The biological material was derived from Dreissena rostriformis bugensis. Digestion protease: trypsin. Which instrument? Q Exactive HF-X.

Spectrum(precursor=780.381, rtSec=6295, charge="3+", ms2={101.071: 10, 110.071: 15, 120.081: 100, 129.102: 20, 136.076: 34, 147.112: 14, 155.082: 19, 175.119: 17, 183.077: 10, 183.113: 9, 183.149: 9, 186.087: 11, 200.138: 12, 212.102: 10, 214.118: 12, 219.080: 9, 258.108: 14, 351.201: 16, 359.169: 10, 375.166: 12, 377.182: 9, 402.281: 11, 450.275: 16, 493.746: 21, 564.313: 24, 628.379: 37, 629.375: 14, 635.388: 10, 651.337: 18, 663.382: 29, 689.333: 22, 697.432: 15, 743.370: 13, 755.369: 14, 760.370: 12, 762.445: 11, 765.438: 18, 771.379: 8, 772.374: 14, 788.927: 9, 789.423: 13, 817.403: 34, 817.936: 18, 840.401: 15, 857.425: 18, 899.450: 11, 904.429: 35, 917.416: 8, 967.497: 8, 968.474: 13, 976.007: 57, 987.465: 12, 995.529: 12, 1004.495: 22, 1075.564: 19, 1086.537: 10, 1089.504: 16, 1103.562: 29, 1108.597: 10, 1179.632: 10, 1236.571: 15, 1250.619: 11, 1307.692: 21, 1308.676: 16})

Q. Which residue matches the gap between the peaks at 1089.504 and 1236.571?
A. The spacing comes out at 147.067. That corresponds to phenylalanine (F), residue mass 147.068.

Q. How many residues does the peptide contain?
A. The peptide is 21 residues long.

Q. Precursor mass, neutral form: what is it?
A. 2338.121 Da, which is the difference m/z − 1.00728 multiplied by 3.

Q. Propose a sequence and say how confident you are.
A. QVFRPDNFVFGQSGAGNNWAK
Estimated confidence: 99%

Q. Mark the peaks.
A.
147.112: y1
689.333: y6
760.370: y7
817.403: y8
904.429: y9
1089.504: y11
1236.571: y12
857.425: b7
1004.495: b8
1103.562: b9
1250.619: b10
129.102: y1-H2O
840.401: b7-NH3
987.465: b8-NH3
493.746: b8-H2O++
1086.537: b9-NH3
101.071: a1
200.138: a2
1075.564: a9
186.087: internal GAG
120.081: immonium F